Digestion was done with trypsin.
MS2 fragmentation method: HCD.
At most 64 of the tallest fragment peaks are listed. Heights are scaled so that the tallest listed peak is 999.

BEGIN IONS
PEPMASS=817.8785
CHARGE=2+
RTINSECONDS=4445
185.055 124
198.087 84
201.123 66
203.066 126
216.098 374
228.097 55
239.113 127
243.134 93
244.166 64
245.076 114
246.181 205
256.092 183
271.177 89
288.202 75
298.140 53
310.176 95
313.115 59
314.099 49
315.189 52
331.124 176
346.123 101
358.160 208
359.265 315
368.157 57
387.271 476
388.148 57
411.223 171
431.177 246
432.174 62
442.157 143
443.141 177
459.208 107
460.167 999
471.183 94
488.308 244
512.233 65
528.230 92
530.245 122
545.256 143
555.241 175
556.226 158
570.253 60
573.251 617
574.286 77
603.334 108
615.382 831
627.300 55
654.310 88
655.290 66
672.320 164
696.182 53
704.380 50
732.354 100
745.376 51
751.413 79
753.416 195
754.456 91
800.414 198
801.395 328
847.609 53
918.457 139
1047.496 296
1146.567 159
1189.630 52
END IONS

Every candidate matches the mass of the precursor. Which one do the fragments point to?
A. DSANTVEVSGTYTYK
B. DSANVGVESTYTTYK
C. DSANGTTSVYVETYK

Choice A, DSANTVEVSGTYTYK. b and y ions that find a matching peak: 9 for A, 4 for B and 4 for C.

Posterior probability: 99%
Fragment assignments: 185.055: b2-H2O; 203.066: b2; 256.092: b3-H2O; 310.176: y2; 388.148: b4; 411.223: y3; 471.183: b5-H2O; 570.253: b6-H2O; 574.286: y4; 672.320: y12-H2O(2+); 732.354: y6; 918.457: y8; 1047.496: y9; 1146.567: y10